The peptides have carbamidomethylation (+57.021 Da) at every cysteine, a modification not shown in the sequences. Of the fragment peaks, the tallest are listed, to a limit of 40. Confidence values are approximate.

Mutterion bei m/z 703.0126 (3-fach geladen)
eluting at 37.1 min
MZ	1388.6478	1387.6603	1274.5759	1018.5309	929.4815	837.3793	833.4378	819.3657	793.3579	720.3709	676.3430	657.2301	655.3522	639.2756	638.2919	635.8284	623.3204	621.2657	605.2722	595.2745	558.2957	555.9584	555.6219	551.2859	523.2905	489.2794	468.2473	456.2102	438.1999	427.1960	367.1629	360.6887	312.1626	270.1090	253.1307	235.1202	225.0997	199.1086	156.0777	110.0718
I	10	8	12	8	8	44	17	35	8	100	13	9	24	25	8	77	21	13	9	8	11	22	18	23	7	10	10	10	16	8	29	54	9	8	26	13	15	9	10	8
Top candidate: HSPTSEPTPPGDALPPVSSPH (confidence 0.90)
Mods: none
Chemical formula: C92H139N25O32
Mass error: +6.7 ppm
Matched intensity: 74%
Bond coverage: 9 of 20
Protein match: Epidermal growth factor receptor kinase substrate 8-like protein 2 (EPS8L2, Q9H6S3)
Species: Homo sapiens
Peaks accounted for:
imm H 110.0718
y1 156.0777
int. PT 199.1086
b2 225.0997
y2-H2O 235.1202
y2 253.1307
int. PGD 270.1090
y6++ 312.1626
y7++ 360.6887
int. PPGD 367.1629
y4 427.1960
int. PPGDA 438.1999
int. PPVSS 468.2473
int. PPGDAL 551.2859
b6-H2O 621.2657
y6 623.3204
y13++ 635.8284
b6 639.2756
y7 720.3709
b8-H2O 819.3657
b8 837.3793
b13 1274.5759
b14 1387.6603

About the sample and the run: Source organism: Homo sapiens. The technique used to fragment the peptides was HCD.